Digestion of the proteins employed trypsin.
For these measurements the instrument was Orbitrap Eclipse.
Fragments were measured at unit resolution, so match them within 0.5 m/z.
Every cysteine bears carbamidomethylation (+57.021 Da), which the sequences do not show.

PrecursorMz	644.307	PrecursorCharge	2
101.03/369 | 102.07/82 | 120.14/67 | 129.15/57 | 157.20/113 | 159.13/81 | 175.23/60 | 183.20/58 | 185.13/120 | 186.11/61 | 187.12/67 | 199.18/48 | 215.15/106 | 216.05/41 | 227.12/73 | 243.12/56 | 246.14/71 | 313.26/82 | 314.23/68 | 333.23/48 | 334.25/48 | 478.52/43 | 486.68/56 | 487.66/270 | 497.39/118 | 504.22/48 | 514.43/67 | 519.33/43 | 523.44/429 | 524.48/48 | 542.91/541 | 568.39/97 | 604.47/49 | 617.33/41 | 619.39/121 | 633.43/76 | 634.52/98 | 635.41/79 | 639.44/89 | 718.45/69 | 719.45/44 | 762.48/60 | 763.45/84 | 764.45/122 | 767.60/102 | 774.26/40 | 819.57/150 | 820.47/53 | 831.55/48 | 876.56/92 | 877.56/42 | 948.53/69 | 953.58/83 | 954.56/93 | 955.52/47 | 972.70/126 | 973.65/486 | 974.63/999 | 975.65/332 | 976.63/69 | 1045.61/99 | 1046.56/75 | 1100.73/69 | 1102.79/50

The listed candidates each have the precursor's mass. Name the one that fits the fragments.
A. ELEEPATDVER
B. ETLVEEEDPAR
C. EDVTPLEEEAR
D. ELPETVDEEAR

Answer: D
Matched b and y ions per candidate: 5 for A, 2 for B, 4 for C and 10 for D.

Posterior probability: 99%
Identified fragments: 523.44 y9++; 819.57 y7+; 619.39 y5+; 157.20 y1-H2O+; 215.15 a2+; 1045.61 y9+; 1046.56 y9+ isotope; 246.14 y2+; 718.45 y6+; 948.53 y8+; 175.23 y1+; 243.12 b2+; 820.47 y7+ isotope; 504.22 y4+